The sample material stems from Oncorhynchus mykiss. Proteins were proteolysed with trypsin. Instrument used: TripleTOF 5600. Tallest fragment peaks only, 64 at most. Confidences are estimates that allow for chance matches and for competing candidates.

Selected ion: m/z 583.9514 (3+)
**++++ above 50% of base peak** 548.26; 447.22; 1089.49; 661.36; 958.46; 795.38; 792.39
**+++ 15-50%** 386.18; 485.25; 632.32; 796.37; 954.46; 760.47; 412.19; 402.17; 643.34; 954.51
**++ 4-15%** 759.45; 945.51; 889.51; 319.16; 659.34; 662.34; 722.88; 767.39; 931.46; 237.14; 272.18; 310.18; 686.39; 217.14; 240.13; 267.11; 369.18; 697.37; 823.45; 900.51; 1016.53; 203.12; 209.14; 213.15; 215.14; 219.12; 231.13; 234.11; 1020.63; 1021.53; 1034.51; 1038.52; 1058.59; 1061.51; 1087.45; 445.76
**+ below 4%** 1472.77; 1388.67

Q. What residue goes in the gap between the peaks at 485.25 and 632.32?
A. The gap is 147.07, which matches phenylalanine (F), residue mass 147.07.

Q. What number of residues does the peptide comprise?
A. Length: 15 residues.

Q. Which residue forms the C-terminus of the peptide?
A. Lysine [K].

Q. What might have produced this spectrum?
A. TFHVFYYMLTGAGDK (high, 99%)

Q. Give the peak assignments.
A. 319.16 y3 | 447.22 y5 | 548.26 y6 | 661.36 y7 | 792.39 y8 | 386.18 b3 | 485.25 b4 | 632.32 b5 | 795.38 b6 | 958.46 b7 | 1089.49 b8 | 643.34 y7-H2O | 767.39 a6 | 215.14 int(LT)

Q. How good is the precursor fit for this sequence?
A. The calculated m/z equals 583.9484; accordingly, the error equals +5.2 ppm.

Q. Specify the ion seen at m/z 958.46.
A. The m/z 958.46 peak is b7, meaning the first 7 residues (TFHVFYY), charge 1+.